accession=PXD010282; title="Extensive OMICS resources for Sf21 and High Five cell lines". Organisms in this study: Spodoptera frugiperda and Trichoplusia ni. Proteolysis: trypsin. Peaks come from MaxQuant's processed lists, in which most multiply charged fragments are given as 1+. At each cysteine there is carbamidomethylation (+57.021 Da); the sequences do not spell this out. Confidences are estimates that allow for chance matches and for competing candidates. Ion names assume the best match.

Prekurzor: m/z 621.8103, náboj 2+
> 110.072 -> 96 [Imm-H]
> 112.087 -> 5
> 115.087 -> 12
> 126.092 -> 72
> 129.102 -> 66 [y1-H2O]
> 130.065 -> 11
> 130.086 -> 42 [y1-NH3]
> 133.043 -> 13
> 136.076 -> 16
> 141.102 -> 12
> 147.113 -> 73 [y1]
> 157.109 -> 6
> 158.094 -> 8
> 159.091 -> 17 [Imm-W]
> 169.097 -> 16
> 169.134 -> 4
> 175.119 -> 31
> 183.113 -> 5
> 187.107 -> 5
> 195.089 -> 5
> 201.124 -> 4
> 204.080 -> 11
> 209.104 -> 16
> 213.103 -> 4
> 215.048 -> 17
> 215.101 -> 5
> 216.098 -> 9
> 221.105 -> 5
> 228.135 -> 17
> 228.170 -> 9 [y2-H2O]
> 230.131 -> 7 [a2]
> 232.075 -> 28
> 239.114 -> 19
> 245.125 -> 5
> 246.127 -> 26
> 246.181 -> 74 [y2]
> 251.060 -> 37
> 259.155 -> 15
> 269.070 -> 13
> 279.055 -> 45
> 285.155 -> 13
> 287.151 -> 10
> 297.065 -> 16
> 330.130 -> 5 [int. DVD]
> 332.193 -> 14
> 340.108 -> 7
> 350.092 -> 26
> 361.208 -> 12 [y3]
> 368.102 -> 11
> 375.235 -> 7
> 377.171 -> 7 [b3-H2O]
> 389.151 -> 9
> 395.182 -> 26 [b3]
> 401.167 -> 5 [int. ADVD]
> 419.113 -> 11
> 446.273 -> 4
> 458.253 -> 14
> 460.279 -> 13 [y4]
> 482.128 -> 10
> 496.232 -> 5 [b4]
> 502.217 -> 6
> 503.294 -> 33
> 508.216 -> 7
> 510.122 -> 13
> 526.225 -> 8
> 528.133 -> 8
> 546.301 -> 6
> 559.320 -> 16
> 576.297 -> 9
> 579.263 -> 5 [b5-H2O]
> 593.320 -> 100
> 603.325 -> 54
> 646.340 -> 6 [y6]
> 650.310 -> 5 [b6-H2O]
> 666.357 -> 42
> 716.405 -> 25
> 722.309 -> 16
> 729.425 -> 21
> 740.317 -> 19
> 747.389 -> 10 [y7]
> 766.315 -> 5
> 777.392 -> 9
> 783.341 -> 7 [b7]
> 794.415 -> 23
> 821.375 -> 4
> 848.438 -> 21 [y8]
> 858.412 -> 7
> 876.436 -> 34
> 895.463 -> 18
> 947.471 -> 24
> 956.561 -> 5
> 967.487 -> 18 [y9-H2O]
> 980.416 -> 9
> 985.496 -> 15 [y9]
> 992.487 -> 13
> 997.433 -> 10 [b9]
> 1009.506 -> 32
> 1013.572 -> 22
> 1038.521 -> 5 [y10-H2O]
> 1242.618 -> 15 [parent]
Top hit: WAHTTADVDVK
Est. probability: 99%
Elemental formula: C55H83N15O18 | Monoisotopic mass: 1241.6041 Da | Share of listed intensity explained: 32% | Backbone bonds with an ion: 8 of 10 | Residues the ladder does not order: W1-A2, A6-D7